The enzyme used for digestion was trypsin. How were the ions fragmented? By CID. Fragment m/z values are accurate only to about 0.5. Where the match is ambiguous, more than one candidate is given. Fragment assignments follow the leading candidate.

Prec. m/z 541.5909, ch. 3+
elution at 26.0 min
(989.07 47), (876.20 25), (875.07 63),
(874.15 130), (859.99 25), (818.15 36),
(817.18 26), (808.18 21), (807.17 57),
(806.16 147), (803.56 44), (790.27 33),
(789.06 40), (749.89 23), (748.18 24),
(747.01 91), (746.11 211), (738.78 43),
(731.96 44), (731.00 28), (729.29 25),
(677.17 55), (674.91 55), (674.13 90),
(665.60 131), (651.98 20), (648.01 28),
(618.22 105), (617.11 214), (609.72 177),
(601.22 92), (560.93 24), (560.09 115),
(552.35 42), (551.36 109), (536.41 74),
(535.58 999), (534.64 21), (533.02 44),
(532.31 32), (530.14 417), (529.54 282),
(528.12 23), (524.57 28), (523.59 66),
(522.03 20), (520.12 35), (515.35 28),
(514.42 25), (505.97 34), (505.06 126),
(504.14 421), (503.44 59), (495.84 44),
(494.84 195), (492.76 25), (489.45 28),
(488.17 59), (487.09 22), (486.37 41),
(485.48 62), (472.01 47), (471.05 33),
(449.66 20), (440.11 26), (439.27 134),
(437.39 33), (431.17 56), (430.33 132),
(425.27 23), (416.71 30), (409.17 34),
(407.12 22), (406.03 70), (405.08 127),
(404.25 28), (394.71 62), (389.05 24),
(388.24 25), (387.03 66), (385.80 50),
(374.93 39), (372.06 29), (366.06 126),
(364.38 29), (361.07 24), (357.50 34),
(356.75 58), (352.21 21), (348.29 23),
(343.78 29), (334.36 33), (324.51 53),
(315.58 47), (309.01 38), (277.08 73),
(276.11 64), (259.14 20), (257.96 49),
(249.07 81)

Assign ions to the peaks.
y3: 405.08
y4: 504.14
y5: 617.11
y6: 746.11
y7: 817.18
y8: 874.15
b5: 648.01
b7: 806.16
b8²⁺: 439.27
b10²⁺: 560.09
b11²⁺: 609.72
b12²⁺: 674.13
b10-H2O²⁺: 551.36
b12-NH3²⁺ or b12-H2O²⁺: 665.60
precursor-H2O³⁺: 535.58
y4 isotope: 505.06
y5 isotope: 618.22
y6 isotope: 747.01
b7 isotope: 807.17
y8 isotope: 875.07

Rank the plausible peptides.
QKM(+15.99)DETGAELVEEK (confidence 99%)

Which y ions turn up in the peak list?
y3, y4, y5, y6, y7 and y8.